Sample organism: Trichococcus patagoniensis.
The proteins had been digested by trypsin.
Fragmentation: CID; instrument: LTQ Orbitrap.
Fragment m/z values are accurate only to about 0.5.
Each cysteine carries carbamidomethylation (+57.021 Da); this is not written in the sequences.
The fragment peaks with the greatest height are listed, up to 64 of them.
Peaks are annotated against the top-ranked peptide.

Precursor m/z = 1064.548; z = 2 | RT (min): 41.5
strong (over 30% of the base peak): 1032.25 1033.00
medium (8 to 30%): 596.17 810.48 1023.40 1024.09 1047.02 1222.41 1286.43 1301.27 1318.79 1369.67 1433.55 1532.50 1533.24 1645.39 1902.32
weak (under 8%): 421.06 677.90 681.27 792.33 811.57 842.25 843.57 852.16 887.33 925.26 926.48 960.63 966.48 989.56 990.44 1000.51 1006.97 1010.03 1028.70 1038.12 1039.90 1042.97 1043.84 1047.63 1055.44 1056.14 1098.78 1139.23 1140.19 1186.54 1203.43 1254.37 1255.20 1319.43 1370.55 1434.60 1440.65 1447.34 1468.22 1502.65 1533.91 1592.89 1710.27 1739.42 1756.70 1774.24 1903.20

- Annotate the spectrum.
  596.17  b5
681.27  y5
792.33  y6-H2O
810.48  y6
811.57  y6 iso1
842.25  b7
887.33  y14^2
925.26  y7
989.56  b8
990.44  b8 iso1
1000.51  y16^2
1055.44  precursor-H2O^2
1186.54  b10-NH3
1203.43  b10
1286.43  y10
1318.79  b11
1433.55  y11
1434.60  y11 iso1
1532.50  y12
1645.39  y13
1756.70  y14-NH3

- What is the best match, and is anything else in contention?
  * KPEQIVFM(+15.99)TIDEYETIR [99%]

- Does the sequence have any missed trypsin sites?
  The peptide contains none.

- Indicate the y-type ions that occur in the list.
  y5, y6, y7, y10, y11, y12, y13, y14 and y16.

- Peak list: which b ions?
  b5, b7, b8, b10 and b11.

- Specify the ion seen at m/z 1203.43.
  Ion: b10. m/z: 1203.43. Corresponds to the first 10 residues (KPEQIVFMTI), charge 1+.